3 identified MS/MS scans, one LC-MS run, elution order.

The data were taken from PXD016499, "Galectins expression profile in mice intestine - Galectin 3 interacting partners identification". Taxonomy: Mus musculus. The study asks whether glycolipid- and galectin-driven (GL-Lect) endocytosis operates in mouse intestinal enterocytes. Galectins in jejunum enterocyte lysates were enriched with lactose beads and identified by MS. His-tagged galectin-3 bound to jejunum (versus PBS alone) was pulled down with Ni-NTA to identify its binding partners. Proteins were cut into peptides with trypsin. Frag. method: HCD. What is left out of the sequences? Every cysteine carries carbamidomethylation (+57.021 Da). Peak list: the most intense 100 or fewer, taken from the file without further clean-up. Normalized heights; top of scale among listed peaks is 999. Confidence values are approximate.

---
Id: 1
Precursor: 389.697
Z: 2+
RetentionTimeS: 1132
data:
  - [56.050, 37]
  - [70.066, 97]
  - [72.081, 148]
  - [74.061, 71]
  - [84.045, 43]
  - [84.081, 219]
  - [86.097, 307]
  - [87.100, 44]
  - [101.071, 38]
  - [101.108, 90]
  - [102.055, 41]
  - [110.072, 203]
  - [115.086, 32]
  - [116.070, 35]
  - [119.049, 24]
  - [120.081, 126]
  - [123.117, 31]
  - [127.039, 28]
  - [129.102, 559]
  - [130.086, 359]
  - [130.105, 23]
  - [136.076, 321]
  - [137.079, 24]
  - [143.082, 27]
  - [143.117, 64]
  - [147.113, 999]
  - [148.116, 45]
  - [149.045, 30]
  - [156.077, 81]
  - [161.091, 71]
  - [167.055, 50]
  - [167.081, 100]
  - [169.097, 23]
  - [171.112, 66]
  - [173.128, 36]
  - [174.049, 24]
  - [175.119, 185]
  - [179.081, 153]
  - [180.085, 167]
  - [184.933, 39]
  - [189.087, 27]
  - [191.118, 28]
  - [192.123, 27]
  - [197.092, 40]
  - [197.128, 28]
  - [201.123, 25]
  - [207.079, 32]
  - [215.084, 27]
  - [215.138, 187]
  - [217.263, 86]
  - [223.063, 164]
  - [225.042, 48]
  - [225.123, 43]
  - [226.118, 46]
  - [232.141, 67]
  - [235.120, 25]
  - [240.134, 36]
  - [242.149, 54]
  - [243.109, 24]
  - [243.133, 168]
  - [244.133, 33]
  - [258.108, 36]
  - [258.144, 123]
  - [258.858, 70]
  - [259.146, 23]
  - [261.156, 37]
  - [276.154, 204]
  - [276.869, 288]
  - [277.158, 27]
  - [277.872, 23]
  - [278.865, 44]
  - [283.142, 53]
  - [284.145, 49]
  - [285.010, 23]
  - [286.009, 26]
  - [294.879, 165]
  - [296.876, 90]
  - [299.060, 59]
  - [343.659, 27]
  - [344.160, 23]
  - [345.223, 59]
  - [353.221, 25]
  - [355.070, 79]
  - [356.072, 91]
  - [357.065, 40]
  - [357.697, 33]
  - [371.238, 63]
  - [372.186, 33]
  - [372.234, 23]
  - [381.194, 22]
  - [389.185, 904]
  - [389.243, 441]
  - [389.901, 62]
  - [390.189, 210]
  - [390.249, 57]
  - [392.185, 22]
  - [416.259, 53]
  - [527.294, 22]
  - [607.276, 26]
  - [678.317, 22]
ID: M[+15.9949]SQALGR
Match probability: 0.90
PTMs: oxidation on M1 | Monoisotopic mass: 777.3803 Da | Cleavages seen: 4 of 6 | Protein: ATP-binding cassette sub-family D member 3 (Abcd3, P55096) | Organism: Mus musculus | Neutral mass: 777.379 Da
Peak labels: 175.119 -> y1 | 232.141 -> y2 | 345.223 -> y3 | 416.259 -> y4 | 527.294 -> y5-NH3 | 207.079 -> a2 | 357.697 -> precursor-CH4SO++ | 84.045 -> imm(Q-NH3) | 86.097 -> imm(L/I) | 101.071 -> imm(Q) | 87.100 -> imm(L/I) M+1

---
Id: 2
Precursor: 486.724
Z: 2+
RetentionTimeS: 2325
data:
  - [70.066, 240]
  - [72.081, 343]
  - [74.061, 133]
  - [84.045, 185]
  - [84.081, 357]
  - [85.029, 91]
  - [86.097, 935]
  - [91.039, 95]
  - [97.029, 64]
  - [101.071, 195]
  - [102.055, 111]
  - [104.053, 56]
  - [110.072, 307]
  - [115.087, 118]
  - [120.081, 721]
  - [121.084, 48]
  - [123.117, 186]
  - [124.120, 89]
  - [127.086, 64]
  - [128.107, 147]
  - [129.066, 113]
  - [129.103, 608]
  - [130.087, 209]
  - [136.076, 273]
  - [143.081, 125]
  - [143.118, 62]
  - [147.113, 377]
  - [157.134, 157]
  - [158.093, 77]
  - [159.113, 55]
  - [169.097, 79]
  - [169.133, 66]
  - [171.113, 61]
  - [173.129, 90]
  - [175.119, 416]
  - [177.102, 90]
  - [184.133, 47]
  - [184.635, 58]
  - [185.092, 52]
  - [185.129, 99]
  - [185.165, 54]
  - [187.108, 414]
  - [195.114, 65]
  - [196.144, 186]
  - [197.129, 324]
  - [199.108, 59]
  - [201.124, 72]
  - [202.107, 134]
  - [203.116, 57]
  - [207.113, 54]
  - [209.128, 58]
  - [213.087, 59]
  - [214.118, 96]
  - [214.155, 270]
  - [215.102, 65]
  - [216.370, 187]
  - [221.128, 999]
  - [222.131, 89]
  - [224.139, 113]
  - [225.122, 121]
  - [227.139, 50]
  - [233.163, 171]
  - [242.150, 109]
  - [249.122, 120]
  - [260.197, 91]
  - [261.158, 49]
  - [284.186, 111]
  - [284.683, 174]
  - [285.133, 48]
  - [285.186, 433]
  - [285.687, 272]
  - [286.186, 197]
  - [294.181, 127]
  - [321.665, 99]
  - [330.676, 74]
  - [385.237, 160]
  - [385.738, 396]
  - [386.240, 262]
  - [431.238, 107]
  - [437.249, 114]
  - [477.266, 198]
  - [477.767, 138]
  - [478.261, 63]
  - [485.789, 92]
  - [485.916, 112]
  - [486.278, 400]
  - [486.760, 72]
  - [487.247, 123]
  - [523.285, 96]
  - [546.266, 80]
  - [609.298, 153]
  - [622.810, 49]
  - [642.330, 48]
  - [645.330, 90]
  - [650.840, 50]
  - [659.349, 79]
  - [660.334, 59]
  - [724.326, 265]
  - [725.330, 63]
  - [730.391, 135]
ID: TFDGDVYR
Match probability: 0.95
PTMs: none | Monoisotopic mass: 971.4349 Da | Cleavages seen: 4 of 7 | Protein: Mucin-2 (Muc2, Q80Z19) | Organism: Mus musculus | Neutral mass: 971.433 Da
Peak labels: 175.119 -> y1 | 437.249 -> y3 | 609.298 -> y5 | 724.326 -> y6 | 249.122 -> b2 | 158.093 -> y1-NH3 | 74.061 -> a1 | 221.128 -> a2 | 72.081 -> imm(V) | 120.081 -> imm(F) | 136.076 -> imm(Y) | 121.084 -> imm(F) M+1 | 222.131 -> a2 M+1 | 725.330 -> y6 M+1

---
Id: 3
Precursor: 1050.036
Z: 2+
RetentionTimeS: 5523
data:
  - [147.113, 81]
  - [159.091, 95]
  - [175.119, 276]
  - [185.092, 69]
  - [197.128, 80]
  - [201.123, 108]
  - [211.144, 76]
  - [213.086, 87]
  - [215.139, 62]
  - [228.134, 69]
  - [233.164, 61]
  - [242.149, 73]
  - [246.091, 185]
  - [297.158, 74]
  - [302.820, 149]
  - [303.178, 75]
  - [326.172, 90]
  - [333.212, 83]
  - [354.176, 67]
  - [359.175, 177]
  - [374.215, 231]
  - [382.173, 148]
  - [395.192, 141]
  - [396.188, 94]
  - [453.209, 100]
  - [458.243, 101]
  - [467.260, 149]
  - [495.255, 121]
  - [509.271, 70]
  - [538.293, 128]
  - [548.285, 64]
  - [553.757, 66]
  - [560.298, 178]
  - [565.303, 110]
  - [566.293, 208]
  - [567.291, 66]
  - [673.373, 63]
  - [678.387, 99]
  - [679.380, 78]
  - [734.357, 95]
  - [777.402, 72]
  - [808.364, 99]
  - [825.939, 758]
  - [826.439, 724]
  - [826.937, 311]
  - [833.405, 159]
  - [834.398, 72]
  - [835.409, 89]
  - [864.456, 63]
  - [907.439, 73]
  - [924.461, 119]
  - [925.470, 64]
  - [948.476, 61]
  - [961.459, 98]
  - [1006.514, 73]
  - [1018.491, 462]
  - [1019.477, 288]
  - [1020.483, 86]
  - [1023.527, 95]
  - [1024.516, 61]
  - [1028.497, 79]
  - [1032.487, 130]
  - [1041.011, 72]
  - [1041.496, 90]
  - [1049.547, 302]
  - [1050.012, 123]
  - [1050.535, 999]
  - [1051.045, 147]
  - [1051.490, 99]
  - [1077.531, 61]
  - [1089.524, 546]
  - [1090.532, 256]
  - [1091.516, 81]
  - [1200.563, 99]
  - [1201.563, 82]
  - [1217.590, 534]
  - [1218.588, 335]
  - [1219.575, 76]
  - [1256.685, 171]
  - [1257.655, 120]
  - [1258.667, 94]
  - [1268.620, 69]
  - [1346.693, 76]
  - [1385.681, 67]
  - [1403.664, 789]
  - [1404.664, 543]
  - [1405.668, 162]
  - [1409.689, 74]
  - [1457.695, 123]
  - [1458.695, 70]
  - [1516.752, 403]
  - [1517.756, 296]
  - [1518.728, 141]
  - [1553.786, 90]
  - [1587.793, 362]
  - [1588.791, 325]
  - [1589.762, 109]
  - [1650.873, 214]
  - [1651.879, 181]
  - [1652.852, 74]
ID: GLGNGLALWQAGQCLWAQR
Match probability: 0.99
PTMs: only the fixed ones | Monoisotopic mass: 2098.0531 Da | Cleavages seen: 14 of 18 | Protein: Interferon regulatory factor 3 (Irf3, P70671) | Organism: Mus musculus | Neutral mass: 2098.057 Da
Peak labels: 175.119 -> y1 | 303.178 -> y2 | 374.215 -> y3 | 560.298 -> y4 | 673.373 -> y5 | 833.405 -> y6 | 961.459 -> y7 | 1018.491 -> y8 | 1089.524 -> y9 | 1217.590 -> y10 | 1403.664 -> y11 | 1516.752 -> y12 | 1587.793 -> y13 | 228.134 -> b3 | 1200.563 -> y10-NH3 | 382.173 -> b5-NH3 | 495.255 -> b6-NH3 | 565.303 -> b7-H2O | 566.293 -> b7-NH3 | 678.387 -> b8-H2O | 679.380 -> b8-NH3 | 242.149 -> internal GLA | 159.091 -> imm(W) | 567.291 -> b7-NH3 M+1 | 1090.532 -> y9 M+1 | 1201.563 -> y10-NH3 M+1 | 1218.588 -> y10 M+1 | 1404.664 -> y11 M+1 | 1405.668 -> y11 M+2 | 1517.756 -> y12 M+1 | 1588.791 -> y13 M+1